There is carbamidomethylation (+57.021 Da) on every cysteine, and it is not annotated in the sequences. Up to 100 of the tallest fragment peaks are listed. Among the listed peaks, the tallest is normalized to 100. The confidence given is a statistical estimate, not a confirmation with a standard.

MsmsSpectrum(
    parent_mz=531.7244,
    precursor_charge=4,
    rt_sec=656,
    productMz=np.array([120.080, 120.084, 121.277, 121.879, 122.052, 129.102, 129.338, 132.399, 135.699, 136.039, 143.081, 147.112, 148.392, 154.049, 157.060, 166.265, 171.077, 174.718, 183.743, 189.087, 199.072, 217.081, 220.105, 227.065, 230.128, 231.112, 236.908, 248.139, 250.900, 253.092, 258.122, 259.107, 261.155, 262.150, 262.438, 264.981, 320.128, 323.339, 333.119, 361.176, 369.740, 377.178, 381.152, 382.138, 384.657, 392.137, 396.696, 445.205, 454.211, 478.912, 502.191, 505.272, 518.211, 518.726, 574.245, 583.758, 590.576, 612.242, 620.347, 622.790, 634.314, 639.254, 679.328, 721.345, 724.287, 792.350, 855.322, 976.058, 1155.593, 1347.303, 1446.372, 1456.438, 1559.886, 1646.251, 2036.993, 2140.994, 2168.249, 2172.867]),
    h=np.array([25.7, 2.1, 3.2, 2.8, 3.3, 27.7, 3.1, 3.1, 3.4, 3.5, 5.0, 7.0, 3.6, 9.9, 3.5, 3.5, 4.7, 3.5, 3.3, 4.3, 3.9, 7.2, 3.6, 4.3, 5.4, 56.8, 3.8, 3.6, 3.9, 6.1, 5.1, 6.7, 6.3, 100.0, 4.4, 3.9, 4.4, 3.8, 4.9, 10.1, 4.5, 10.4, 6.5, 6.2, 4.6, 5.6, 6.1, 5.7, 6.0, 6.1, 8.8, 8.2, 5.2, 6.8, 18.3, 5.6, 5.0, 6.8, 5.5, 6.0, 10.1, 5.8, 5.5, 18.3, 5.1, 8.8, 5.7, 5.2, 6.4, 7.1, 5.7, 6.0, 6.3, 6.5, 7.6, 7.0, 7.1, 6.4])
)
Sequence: QFEDHQSSEEDASEKDSR [probable]
PTMs: none
Mass error: +0.4 ppm
Intensity explained: 47%
Source protein: Nucleoporin NUP159 (NUP159, P40477)
Protein positions: 1035-1052
Species: Saccharomyces cerevisiae
Measured neutral mass: 2122.868 Da
Residues whose order the peaks leave open: Q1-E9, S17-R18
Peak labels: y2 +SR 262.150, y3 +D 377.178, y4 +K 505.272, y5 +E 634.314, y6 +S 721.345, y6++ 361.176, y7++ +A 396.696, y8++ +D 454.211, y9++ +E 518.726, y8-H2O++ 445.205, y10-H2O++ 574.245, b2-H2O 258.122, b2-NH3 259.107, b4-H2O 502.191, b5-H2O 639.254, b5-H2O++ 320.128, b7-NH3 855.322, a2 248.139, internal SE-CO 189.087, internal SE-H2O 199.072, internal SE 217.081, internal DH 253.092, internal DHQ 381.152, internal EDH 382.138, F immonium 120.080

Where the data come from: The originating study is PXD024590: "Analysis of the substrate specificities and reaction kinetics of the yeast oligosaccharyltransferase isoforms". Sample: Saccharomyces cerevisiae. Sample details: strain: BY4742 derivative; material: purified oligosaccharyltransferase complex; genotype: OST3 complex only (ost6 deletion, OST3 overexpression, OST4-1D4 tag); extract: tryptic peptides, EndoH deglycosylated. Digestion of the proteins employed trypsin. Spectra were recorded on Q Exactive using HCD fragmentation.